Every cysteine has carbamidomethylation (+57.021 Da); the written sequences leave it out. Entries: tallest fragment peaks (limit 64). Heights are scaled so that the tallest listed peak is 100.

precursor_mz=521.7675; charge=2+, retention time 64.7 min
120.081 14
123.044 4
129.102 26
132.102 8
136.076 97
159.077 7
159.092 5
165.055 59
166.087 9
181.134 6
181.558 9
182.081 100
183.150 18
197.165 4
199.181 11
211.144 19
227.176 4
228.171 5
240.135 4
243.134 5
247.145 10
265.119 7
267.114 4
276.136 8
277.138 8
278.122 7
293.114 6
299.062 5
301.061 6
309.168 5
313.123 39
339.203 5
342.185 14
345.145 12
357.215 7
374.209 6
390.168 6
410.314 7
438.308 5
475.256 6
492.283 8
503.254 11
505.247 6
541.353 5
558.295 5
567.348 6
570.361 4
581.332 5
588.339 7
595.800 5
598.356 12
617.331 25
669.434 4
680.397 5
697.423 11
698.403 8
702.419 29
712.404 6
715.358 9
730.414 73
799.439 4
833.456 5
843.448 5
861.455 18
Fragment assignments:
  182.081 y1
  313.123 y2
  228.171 b2
  357.215 b3
  617.331 b5
  309.168 b5^2
  730.414 b6
  861.455 b7
  505.247 y4-H2O
  211.144 b2-NH3
  339.203 b3-H2O
  503.254 b4-NH3
  712.404 b6-H2O
  843.448 b7-H2O
  702.419 a6
  833.456 a7
  265.119 EY-CO internal
  293.114 EY internal
  342.185 PIM internal
  374.209 YPI internal
  390.168 EYP internal
  136.076 immonium Y
Putative IDs: {"KVEYPIMY": "98%"}
Modified residues: none
Chemical formula: C50H75N9O13S
Bonds covered: 5 of 7
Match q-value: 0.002
Neutral mass: 1041.520 Da
Stretches of unproven order: K1-V2, Y4-P5

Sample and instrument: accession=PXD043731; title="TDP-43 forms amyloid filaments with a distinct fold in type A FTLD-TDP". Sample: Homo sapiens. Digested with chymotrypsin. Instrument: Orbitrap Eclipse (fragmentation by HCD).